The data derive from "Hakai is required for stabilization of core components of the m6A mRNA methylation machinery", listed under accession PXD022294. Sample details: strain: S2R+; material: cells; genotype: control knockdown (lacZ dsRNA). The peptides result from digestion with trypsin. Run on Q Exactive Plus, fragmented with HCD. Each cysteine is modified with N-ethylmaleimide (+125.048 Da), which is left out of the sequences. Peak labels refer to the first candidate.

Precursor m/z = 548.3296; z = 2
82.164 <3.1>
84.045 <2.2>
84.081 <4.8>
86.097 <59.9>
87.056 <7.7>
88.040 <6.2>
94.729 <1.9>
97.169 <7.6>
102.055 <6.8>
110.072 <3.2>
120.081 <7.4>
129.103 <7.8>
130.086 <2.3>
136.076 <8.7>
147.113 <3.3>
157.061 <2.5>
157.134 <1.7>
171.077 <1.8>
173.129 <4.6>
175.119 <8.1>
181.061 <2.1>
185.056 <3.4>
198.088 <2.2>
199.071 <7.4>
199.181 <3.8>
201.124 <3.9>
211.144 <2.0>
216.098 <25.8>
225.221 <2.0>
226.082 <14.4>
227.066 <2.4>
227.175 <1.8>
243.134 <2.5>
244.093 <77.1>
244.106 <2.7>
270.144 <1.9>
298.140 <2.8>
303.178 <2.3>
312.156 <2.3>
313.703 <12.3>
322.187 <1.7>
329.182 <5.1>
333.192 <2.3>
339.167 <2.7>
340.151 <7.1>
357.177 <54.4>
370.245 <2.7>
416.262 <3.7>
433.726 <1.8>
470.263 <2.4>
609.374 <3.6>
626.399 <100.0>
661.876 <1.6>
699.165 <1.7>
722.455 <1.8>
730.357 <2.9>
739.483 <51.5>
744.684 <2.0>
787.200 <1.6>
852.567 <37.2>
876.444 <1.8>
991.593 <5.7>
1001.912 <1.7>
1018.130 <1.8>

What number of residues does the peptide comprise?
9 residues in total.

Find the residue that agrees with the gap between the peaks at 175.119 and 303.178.
Spacing 128.059 -> glutamine (Q), residue mass 128.059.

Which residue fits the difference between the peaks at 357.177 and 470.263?
Delta = 113.086; match: leucine or isoleucine (L/I) (residue mass 113.084).

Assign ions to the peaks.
{"175.119": "y1 +R", "303.178": "y2 +Q", "416.262": "y3 +L", "626.399": "y5 +PL", "313.703": "y5 2+", "739.483": "y6 +L", "370.245": "y6 2+", "852.567": "y7 +I", "244.093": "b2 +NE", "357.177": "b3 +I", "470.263": "b4 +L", "609.374": "y5-NH3", "722.455": "y6-NH3", "226.082": "b2-H2O", "227.066": "b2-NH3", "339.167": "b3-H2O", "340.151": "b3-NH3", "87.056": "a1", "216.098": "a2", "329.182": "a3", "199.181": "internal IL-CO", "211.144": "internal LP", "227.175": "internal IL", "243.134": "internal EI", "84.045": "immonium E-H2O", "86.097": "immonium L/I", "102.055": "immonium E"}

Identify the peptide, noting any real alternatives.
{"NEILPLLQR": "99%"}

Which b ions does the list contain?
b2, b3 and b4.

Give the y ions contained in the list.
y1, y2, y3, y5, y6 and y7.